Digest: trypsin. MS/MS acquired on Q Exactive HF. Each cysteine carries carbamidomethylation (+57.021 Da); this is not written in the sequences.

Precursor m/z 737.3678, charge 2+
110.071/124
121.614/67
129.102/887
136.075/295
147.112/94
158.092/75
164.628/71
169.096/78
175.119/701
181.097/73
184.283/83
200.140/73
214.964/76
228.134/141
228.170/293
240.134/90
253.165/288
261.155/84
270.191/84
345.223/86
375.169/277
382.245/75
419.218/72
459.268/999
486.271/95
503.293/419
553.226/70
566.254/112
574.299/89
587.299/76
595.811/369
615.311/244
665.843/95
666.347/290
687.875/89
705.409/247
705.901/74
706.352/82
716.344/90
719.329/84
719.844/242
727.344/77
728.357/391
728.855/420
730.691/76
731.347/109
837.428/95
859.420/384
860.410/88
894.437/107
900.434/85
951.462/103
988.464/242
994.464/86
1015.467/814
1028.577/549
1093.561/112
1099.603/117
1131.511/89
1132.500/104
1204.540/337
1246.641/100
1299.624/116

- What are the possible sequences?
  LRSEEGVEDNVAR - secure, 99%

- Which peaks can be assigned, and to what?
  459.268  y4
1015.467  b9
175.119  y1
728.855  precursor-17^2
728.357  precursor-18^2
859.420  y8
1204.540  y11
253.165  b2-17
615.311  b5
988.464  y9
1299.624  b12
486.271  b4
574.299  y5
345.223  y3
900.434  b8
270.191  b2
158.092  y1-17